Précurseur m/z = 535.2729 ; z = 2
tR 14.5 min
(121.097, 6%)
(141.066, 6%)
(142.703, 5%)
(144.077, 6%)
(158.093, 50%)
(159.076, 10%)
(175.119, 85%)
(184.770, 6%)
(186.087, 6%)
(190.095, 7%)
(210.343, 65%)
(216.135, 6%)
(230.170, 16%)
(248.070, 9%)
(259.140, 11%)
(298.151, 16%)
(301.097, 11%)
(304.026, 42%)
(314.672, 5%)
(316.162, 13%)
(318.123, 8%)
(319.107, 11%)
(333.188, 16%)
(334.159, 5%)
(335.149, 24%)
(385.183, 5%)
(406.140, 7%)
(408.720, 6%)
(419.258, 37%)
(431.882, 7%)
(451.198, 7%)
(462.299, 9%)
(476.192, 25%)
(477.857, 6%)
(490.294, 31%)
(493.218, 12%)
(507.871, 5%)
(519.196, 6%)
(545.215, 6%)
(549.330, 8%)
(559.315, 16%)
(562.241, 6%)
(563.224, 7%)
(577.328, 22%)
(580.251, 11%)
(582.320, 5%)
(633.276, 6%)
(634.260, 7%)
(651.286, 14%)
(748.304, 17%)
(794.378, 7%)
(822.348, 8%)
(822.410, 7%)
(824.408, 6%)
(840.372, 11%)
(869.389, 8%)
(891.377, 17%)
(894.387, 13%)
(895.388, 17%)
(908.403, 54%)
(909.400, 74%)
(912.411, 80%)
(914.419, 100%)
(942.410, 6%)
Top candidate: [TMTpro]-NASC[Carbamidomethyl]GTR
Probability: 0.99
Elemental formula: C35[13C]7H73N13[15N]2O15S
Bonds covered: 6 of 6
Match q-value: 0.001
Taxon: Rattus norvegicus
Annotation:
(121.097, 6%) [?]
(141.066, 6%) [?]
(142.703, 5%) [?]
(144.077, 6%) [?]
(158.093, 50%) [y1-NH3]
(159.076, 10%) [?]
(175.119, 85%) [y1]
(184.770, 6%) [?]
(186.087, 6%) [?]
(190.095, 7%) [?]
(210.343, 65%) [?]
(216.135, 6%) [?]
(230.170, 16%) [?]
(248.070, 9%) [?]
(259.140, 11%) [y2-NH3]
(298.151, 16%) [?]
(301.097, 11%) [int ASC[Carbamidomethyl]-H2O]
(304.026, 42%) [?]
(314.672, 5%) [?]
(316.162, 13%) [y3-NH3]
(318.123, 8%) [?]
(319.107, 11%) [int ASC[Carbamidomethyl]]
(333.188, 16%) [y3]
(334.159, 5%) [?]
(335.149, 24%) [?]
(385.183, 5%) [?]
(406.140, 7%) [int SC[Carbamidomethyl]GT]
(408.720, 6%) [?]
(419.258, 37%) [b1]
(431.882, 7%) [?]
(451.198, 7%) [?]
(462.299, 9%) [a2]
(476.192, 25%) [y4-NH3]
(477.857, 6%) [?]
(490.294, 31%) [b2]
(493.218, 12%) [y4]
(507.871, 5%) [?]
(519.196, 6%) [?]
(545.215, 6%) [?]
(549.330, 8%) [a3]
(559.315, 16%) [b3-H2O]
(562.241, 6%) [y5-H2O]
(563.224, 7%) [y5-NH3]
(577.328, 22%) [b3]
(580.251, 11%) [y5]
(582.320, 5%) [?]
(633.276, 6%) [y6-H2O]
(634.260, 7%) [y6-NH3]
(651.286, 14%) [y6]
(748.304, 17%) [?]
(794.378, 7%) [b5]
(822.348, 8%) [?]
(822.410, 7%) [?]
(824.408, 6%) [?]
(840.372, 11%) [?]
(869.389, 8%) [?]
(891.377, 17%) [?]
(894.387, 13%) [?]
(895.388, 17%) [?]
(908.403, 54%) [?]
(909.400, 74%) [?]
(912.411, 80%) [?]
(914.419, 100%) [?]
(942.410, 6%) [?]

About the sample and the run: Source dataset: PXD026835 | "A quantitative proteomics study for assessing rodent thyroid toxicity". Taxonomy: Rattus norvegicus. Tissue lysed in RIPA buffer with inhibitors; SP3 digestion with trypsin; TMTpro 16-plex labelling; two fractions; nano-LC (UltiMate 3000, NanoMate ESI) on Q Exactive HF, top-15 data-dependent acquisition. Experimental condition: strain: Wistar (RjHan:WI), male; material: liver; fraction: 1. Proteins were digested with trypsin. Which instrument and fragmentation? Q Exactive HF and HCD.